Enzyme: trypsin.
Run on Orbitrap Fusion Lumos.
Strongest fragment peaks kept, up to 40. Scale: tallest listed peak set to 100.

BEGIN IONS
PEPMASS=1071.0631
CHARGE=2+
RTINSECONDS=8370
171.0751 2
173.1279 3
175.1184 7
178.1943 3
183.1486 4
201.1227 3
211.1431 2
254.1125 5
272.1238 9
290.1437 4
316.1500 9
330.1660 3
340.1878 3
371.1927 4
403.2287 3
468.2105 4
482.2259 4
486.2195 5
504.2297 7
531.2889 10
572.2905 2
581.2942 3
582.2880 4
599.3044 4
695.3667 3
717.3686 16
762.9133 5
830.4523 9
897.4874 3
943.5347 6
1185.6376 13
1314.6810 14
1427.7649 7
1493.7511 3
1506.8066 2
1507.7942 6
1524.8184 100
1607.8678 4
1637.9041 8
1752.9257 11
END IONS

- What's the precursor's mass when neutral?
  2140.112 Da, where the mass equals 2 times (m/z − 1.00728).

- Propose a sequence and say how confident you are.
  * TSTVDLPIENQLLWQIDR | 99%

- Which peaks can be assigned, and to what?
  y1 175.1184, y2 290.1437, y3 403.2287, y4 531.2889, y5 717.3686, y6 830.4523, y7 943.5347, y9 1185.6376, y10 1314.6810, y11 1427.7649, y12 1524.8184, y12++ 762.9133, y13 1637.9041, y14 1752.9257, b5 504.2297, y12-H2O 1506.8066, y12-NH3 1507.7942, b2-H2O 171.0751, b3-H2O 272.1238, b4-H2O 371.1927, b5-H2O 486.2195, b6-H2O 599.3044, internal TV-CO 173.1279, internal LP-CO 183.1486, internal TV 201.1227, internal LP 211.1431, internal TVD 316.1500, internal PIE 340.1878, internal PIENQ 582.2880

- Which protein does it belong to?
  Heat shock 70 kDa protein 4 (HSPA4, P34932), residues 574 to 591.